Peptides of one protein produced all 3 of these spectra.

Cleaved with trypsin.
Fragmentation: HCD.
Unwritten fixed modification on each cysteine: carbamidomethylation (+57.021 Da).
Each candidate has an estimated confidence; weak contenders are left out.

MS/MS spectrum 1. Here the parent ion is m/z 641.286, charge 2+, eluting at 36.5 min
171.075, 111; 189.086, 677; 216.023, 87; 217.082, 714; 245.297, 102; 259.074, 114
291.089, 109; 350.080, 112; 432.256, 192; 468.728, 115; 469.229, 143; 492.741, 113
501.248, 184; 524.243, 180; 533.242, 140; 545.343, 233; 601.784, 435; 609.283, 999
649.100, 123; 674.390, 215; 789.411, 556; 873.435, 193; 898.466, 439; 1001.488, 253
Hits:
1. SEEM[Oxidation]DELREK 99%
Peak annotations: precursor-CH4SO 2+ (609.283), b2 (217.082), a2 (189.086), y6 (789.411), y8-CH4SO (1001.488), y4 (545.343), y5 (674.390), y3 (432.256), y8-CH4SO 2+ (501.248), y8-H2O 2+ (524.243), y8 2+ (533.242), y7 2+ (468.728)

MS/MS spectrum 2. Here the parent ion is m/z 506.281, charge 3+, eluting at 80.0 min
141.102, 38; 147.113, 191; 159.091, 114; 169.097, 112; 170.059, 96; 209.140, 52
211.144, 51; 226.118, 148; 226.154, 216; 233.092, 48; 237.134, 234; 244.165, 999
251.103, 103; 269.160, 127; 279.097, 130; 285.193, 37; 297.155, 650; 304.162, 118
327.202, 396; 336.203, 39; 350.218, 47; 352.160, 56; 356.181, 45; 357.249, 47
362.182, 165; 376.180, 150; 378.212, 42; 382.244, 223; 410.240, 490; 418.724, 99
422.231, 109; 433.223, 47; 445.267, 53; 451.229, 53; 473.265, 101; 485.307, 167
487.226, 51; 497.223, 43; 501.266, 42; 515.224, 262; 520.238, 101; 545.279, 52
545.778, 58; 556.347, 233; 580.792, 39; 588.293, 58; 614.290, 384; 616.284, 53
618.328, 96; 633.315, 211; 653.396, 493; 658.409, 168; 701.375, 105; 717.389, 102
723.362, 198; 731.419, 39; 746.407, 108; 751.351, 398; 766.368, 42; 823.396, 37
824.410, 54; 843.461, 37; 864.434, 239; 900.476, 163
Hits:
1. YDVHVHLPAGAIPK 99%
Peak annotations: y2 (244.165), int. PAGA (297.155), y7 (653.396), int. PAGAI (410.240), b6 (751.351), y7 2+ (327.202), b5 (614.290), b4 (515.224), b7 (864.434), int. VH (237.134), y6 (556.347), y2-H2O (226.154), y1 (147.113), y5 (485.307), b6 2+ (376.180), int. PAG (226.118), b2 (279.097), int. PA (169.097), a2 (251.103), int. VHVH (473.265), b10 2+ M+1 (545.778), int. DVH (352.160), int. DVHV (451.229), int. VH-CO (209.140), b10 2+ (545.279), a4 (487.226), int. LP (211.144), int. VHL (350.218), y3 (357.249), int. VHV (336.203), b11 2+ (580.792), int. PA-CO (141.102)

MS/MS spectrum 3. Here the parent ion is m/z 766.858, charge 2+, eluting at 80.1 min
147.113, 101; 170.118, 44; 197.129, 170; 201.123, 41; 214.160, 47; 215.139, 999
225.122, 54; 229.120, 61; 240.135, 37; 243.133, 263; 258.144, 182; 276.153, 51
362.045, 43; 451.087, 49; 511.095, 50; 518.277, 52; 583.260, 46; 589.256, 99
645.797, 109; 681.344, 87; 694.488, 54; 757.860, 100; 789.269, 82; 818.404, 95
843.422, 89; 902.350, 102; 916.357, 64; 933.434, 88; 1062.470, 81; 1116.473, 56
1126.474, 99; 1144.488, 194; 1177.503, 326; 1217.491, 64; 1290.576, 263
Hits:
1. EILDEDHYELEK 99%
Peak annotations: a2 (215.139), y9 (1177.503), b2 (243.133), y10 (1290.576), b9 (1144.488), y2-H2O (258.144), y10 2+ (645.797), y1 (147.113), precursor-H2O 2+ (757.860), y9 2+ (589.256), b9-H2O (1126.474), y6 (818.404), y7 (933.434), y5 (681.344), y8 (1062.470), int. LD (229.120), b2-H2O (225.122), y4 (518.277), y2 (276.153), int. LD-CO (201.123)

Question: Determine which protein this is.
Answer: Lon protease 2 (lon2, Q6MGP8, Bdellovibrio bacteriovorus).

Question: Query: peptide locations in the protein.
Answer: SEEMDELREK (253-262), EILDEDHYELEK (323-334), YDVHVHLPAGAIPK (667-680).

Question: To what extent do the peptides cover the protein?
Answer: Residues covered: 36; residues in the protein: 801; coverage: 4%.